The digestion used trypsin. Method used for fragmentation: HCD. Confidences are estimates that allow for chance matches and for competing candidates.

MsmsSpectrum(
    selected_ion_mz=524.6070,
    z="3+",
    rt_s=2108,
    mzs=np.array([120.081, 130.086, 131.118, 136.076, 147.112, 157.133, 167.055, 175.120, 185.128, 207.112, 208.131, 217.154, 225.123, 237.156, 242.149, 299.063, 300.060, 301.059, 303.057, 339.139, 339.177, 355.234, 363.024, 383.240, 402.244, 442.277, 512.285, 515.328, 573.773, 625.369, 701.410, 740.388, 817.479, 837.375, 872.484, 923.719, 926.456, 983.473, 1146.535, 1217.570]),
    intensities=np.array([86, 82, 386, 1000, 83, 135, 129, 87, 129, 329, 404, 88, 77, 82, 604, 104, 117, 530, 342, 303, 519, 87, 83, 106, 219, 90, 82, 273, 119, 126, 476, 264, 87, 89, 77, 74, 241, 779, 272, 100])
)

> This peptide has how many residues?
The peptide is 14 residues long.

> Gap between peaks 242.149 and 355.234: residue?
A difference of 113.085 is observed; it matches leucine or isoleucine (L/I), residue mass 113.084.

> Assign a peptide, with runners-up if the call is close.
LQIAYGGEDLEHVK [firm]

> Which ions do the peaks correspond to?
147.112 (y_1), 383.240 (y_3), 512.285 (y_4), 625.369 (y_5), 740.388 (y_6), 926.456 (y_8), 983.473 (y_9), 1146.535 (y_10), 573.773 (y_10^2), 1217.570 (y_11), 242.149 (b_2), 355.234 (b_3), 130.086 (y_1-NH3), 225.123 (b_2-NH3), 157.133 (int(IA-CO)), 185.128 (int(IA)), 136.076 (imm Y)

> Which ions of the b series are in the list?
b2 and b3.

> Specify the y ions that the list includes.
y1, y3, y4, y5, y6, y8, y9, y10 and y11.

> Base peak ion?
The peak at m/z 136.076 is assigned to imm Y, which represents the immonium ion of tyrosine.